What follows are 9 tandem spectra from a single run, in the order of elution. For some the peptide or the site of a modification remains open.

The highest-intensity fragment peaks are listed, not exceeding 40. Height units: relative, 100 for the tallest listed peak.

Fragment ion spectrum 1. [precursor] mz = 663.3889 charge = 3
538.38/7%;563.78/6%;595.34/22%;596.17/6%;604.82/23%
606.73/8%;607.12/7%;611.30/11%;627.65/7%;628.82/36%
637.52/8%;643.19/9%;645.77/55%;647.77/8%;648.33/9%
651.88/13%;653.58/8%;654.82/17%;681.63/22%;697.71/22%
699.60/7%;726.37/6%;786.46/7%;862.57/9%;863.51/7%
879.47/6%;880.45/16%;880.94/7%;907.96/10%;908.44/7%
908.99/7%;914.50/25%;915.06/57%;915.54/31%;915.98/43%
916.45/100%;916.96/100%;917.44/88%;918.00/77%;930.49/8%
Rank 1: [TMTpro]-ISRPHGSSPAVGSK[TMTpro] 0.90
Matched intensity: 9% | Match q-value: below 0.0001 | Observed mass: 1987.145 Da | Residues the ladder does not order: I1-S8, P9-A10, S13-K14
Assigned peaks: 538.38 = y2, 563.78 = b8++, 595.34 = y3, 596.17 = y3 isotope, 648.33 = b10++, 697.71 = b11++, 862.57 = y6

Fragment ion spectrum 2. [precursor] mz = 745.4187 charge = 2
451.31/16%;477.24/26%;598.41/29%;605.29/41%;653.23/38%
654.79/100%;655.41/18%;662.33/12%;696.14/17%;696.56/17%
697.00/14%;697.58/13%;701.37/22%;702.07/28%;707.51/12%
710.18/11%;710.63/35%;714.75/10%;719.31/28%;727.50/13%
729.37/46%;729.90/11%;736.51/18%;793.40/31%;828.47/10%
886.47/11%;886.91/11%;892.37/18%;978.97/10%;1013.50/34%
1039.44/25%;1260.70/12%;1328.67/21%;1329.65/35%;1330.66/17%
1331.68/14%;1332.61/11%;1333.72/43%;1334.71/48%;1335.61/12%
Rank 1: [TMTpro]-GDGGAMVFK[TMTpro] 0.99
Matched intensity: 23% | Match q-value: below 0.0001 | Observed mass: 1488.823 Da | Residues the ladder does not order: G1-D2, G3-A5
Assigned peaks: 451.31 = y1, 477.24 = b2, 598.41 = y2, 662.33 = b5, 736.51 = p-H2O++, 793.40 = b6, 828.47 = y4, 892.37 = b7, 1013.50 = y7, 1039.44 = b8

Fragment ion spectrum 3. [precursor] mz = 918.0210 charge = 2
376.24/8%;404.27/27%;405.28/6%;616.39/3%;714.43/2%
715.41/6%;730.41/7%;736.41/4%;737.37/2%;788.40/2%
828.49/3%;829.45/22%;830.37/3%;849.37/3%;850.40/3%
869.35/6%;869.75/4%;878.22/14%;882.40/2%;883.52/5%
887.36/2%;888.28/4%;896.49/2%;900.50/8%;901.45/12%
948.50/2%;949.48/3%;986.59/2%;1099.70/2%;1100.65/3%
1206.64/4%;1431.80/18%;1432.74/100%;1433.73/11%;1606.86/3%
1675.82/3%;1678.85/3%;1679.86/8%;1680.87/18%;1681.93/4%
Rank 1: [TMTpro]-VPESAVVITGQQFR 0.90
Matched intensity: 25% | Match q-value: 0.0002 | Observed mass: 1834.027 Da | Residues the ladder does not order: P2-A5, T9-R14
Assigned peaks: 376.24 = a1, 404.27 = b1, 405.28 = b1 isotope, 736.41 = y6, 788.40 = b5, 849.37 = y7, 869.35 = b6-H2O, 887.36 = b6, 948.50 = y8, 986.59 = b7, 1099.70 = b8, 1100.65 = y10-H2O, 1431.80 = y13

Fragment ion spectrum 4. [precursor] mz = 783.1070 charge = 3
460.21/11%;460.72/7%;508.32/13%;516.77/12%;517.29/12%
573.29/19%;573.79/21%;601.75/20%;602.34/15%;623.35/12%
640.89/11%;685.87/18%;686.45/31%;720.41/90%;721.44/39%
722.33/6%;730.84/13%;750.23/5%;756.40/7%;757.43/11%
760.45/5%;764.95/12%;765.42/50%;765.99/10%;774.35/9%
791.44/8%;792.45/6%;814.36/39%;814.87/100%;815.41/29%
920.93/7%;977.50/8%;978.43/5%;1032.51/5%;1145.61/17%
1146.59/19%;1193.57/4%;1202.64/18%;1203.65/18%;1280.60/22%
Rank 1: [TMTpro]-AAATHYLLGPAWAPDGK[TMTpro] 0.99
Matched intensity: 55% | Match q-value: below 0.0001 | Observed mass: 2346.299 Da | Residues the ladder does not order: A1-H5, L8-A11, G16-K17
Assigned peaks: 460.21 = b6++, 508.32 = y2, 516.77 = b7++, 573.29 = y8++ or b8++, 601.75 = y9++ or b9++, 623.35 = y3, 685.87 = b11++, 720.41 = y4, 721.44 = y4 isotope, 756.40 = b5, 774.35 = y5-NH3, 791.44 = y5, 814.87 = b13++, 920.93 = b15++, 977.50 = y6, 978.43 = y6 isotope, 1032.51 = b7, 1145.61 = y8 or b8, 1202.64 = y9 or b9

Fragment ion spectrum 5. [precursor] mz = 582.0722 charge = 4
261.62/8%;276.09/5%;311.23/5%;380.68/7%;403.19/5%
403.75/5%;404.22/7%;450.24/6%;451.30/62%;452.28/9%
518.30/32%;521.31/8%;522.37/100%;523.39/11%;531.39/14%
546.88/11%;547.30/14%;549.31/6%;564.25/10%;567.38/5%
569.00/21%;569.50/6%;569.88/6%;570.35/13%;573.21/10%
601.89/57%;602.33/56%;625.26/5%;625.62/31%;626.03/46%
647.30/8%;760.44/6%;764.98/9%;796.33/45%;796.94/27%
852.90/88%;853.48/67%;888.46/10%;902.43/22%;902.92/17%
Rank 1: [TMTpro]-WFGGM[Oxidation]VGNHVADLVAK[TMTpro] 0.90
Matched intensity: 40% | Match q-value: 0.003 | Observed mass: 2324.260 Da | Residues the ladder does not order: W1-D12
Assigned peaks: 261.62 = y2++, 311.23 = y3++, 451.30 = y1, 452.28 = y1 isotope, 522.37 = y2, 523.39 = y2 isotope, 796.33 = b12++, 852.90 = b13++, 902.43 = b14++

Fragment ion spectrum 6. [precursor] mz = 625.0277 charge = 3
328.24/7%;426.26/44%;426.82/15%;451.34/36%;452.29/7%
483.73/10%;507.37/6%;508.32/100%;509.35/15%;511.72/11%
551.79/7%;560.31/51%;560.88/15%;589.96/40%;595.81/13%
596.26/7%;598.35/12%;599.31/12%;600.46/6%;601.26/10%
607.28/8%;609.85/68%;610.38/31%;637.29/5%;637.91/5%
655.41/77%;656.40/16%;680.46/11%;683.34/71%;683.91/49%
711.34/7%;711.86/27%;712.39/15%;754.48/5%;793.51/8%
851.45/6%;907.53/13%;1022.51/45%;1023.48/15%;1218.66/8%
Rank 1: [TMTpro]-EVFLNDPVFGK[TMTpro] 0.99
Matched intensity: 68% | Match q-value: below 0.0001 | Observed mass: 1872.061 Da | Residues the ladder does not order: E1-F3
Assigned peaks: 328.24 = y3++, 426.26 = y5++, 451.34 = y1, 452.29 = y1 isotope, 483.73 = y6++, 508.32 = y2, 509.35 = y2 isotope, 511.72 = b6++, 560.31 = b7++, 609.85 = b8++, 655.41 = y3, 656.40 = y3 isotope, 680.46 = b3, 683.34 = b9++, 754.48 = y4, 793.51 = b4, 851.45 = y5, 907.53 = b5, 1022.51 = b6, 1023.48 = b6 isotope, 1218.66 = b8

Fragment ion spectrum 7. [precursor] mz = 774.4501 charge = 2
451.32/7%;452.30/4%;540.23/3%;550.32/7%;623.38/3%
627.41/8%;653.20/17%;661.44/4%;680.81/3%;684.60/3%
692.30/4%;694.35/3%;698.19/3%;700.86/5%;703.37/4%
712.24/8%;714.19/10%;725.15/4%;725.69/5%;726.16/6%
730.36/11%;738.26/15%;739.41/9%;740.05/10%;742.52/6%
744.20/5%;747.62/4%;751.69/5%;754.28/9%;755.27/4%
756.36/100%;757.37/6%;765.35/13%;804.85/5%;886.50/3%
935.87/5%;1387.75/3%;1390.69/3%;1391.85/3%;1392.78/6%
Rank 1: [TMTpro]-AMVAALLGSAPSR 0.60; or another sequence or form 0.40
Observed mass: 1546.886 Da
Assigned peaks: 730.36 = b5-H2O, 765.35 = p-H2O++

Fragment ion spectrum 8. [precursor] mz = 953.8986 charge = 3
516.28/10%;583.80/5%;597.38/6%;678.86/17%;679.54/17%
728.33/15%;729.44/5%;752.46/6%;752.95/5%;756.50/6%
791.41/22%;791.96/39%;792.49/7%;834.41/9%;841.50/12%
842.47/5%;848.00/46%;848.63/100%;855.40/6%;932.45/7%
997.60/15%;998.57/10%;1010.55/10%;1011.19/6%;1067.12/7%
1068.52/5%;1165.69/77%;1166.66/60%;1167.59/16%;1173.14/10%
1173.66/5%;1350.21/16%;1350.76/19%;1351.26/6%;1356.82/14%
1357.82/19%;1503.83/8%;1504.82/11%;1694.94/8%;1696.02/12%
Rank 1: [TMTpro]-IGRPGLVPVYPGALPAGVLPDLEVR 0.99
Matched intensity: 56% | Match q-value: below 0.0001 | Observed mass: 2858.674 Da | Residues the ladder does not order: I1-V9, P11-A13, A16-V18, P20-D21, L22-R25
Assigned peaks: 516.28 = y4, 583.80 = y11++, 597.38 = b9++, 678.86 = b10++, 728.33 = y6, 729.44 = y6 isotope, 752.46 = y15++, 791.96 = b13++, 834.41 = y16++, 841.50 = y7, 842.47 = y7 isotope, 848.00 = b14++, 997.60 = b7 or y9, 1010.55 = b18++, 1068.52 = y10, 1165.69 = y11, 1166.66 = y11 isotope, 1173.14 = b21++, 1356.82 = b10, 1503.83 = y15, 1694.94 = b14

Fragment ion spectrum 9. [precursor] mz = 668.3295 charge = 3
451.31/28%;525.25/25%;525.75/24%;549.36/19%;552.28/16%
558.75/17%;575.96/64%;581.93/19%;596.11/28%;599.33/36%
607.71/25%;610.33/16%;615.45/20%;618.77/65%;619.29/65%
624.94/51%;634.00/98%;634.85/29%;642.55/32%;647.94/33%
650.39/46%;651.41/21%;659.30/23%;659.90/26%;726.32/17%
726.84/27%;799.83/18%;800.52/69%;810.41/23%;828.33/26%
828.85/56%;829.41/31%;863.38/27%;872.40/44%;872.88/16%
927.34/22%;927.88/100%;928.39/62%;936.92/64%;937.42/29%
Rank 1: [TMTpro]-GFDADPAAFAALM[Oxidation]GSEL 0.60; or another sequence or form 0.40
Observed mass: 2001.967 Da
Assigned peaks: 525.25 = b8++, 552.28 = y5, 726.84 = b12++, 799.83 = b13++, 810.41 = b5, 828.85 = b14++, 872.40 = b15++, 936.92 = b16++

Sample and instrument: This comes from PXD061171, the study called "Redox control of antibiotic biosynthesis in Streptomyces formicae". The sample was sourced from Streptomyces formicae. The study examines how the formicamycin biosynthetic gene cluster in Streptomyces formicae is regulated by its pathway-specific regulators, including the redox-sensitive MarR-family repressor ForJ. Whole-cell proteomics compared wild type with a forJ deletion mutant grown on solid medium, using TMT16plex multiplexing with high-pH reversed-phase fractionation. Conditions of this sample: material: whole-cell biomass; medium: SFM agar; time: 5 days growth. The digesting enzyme was trypsin. Mass spectrometer: Orbitrap Eclipse. Fragmentation method: CID. The fragment scans are low resolution (about ±0.5 m/z).